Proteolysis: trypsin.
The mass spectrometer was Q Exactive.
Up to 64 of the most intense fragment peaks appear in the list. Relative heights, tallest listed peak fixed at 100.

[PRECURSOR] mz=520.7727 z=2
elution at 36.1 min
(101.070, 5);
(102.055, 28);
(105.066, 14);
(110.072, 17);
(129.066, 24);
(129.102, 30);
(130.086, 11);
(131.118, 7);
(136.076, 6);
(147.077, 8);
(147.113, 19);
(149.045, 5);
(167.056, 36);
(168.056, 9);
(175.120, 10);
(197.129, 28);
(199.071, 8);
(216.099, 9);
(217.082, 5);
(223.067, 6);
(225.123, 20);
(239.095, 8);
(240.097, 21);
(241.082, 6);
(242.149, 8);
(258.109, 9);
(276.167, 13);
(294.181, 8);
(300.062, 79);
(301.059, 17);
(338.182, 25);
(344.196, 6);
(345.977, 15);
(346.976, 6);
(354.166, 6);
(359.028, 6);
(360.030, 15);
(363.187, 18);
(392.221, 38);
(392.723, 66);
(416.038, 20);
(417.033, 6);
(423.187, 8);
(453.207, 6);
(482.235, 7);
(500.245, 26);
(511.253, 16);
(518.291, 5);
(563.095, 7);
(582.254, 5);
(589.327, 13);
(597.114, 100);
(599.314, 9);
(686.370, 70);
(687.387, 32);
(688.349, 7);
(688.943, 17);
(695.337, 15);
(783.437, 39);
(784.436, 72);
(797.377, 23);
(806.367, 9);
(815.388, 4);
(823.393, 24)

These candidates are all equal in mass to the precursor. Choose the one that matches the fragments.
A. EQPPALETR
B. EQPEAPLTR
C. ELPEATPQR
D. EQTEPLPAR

Selected: A, EQPPALETR. A count of matched b and y ions gives 8 for A, 6 for B, 1 for C and 4 for D.

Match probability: 99%
Peak labels:
101.07	immonium Q
102.06	a1
175.12	y1
240.10	b2-H2O
241.08	b2-NH3
258.11	b2
276.17	y2
392.22	y7^2+
518.29	y4
589.33	y5
686.37	y6
783.44	y7